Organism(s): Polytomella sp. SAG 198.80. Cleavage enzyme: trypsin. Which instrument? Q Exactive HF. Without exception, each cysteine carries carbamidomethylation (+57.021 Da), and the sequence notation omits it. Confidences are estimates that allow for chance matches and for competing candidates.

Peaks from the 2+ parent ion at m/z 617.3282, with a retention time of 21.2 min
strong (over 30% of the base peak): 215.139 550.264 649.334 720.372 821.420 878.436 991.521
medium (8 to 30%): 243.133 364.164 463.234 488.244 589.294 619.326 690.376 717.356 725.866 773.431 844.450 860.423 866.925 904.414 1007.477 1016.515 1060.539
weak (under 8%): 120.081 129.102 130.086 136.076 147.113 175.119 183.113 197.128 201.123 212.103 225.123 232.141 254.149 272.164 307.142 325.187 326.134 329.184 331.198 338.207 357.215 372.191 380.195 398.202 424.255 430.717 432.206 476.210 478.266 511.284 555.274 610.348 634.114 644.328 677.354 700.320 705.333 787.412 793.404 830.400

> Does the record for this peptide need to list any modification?
No, none.

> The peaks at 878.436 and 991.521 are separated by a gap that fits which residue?
The difference is 113.085, which corresponds to leucine or isoleucine (L/I), residue mass 113.084.

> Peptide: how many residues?
The peptide has 12 residues.

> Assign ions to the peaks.
147.11 y1 +K; 307.14 y2 +C; 364.16 y3 +G; 463.23 y4 +V; 550.26 y5 +S; 649.33 y6 +V; 720.37 y7 +A; 821.42 y8 +T; 878.44 y9 +G; 991.52 y10 +L; 243.13 b2 +EI; 129.10 y1-H2O; 130.09 y1-NH3; 860.42 y9-H2O; 430.72 y9-H2O 2+; 225.12 b2-H2O; 338.21 b3-H2O; 215.14 a2; 357.22 internal AVSV

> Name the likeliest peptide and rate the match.
#1 EILGTAVSVGCK (0.99)

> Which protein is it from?
60S ribosomal protein L12 (PPAR00522_LOCUS17377, A0A7S0YN76, Polytomella parva), residues 132 to 143.